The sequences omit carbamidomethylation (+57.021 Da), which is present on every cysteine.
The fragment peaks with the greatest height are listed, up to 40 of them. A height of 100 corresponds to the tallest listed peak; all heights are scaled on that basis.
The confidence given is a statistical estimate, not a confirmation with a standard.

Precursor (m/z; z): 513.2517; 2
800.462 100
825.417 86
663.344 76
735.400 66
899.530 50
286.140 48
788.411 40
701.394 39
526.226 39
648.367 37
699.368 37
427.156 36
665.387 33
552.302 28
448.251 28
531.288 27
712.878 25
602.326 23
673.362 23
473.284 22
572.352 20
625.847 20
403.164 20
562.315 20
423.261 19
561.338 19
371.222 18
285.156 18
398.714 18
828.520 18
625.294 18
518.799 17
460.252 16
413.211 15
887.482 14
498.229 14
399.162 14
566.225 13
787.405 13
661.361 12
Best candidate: AECLEYIK (prob. 99%)
PTMs: only the fixed ones
Formula: C45H72N10O15S
Precursor error: -1.1 ppm
Intensity explained: 15%
Bonds covered: 4 of 7
Protein: MbtH-like domain protein (MXAN_3118, Q1D7Q2)
Protein positions: 44-51
Precursor neutral mass: 1024.489 Da
Explained peaks:
- y6++, 413.211
- y3, 423.261
- y4, 552.302
- y5, 665.387
- y6, 825.417
Likely interfering peptide: LVSDSHVVEVAVQR/3 at m/z 513.28, with y4 473.284, y5 572.352, y6 701.394, y7 800.462, y8 899.530

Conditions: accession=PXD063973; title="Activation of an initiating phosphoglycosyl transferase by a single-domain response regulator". Biological source: Myxococcus xanthus DK 1622. Sample details: strain: DK1622 background; material: cells. The digest was prepared with trypsin. MS instrument: Orbitrap Exploris 480 | fragmentation: HCD.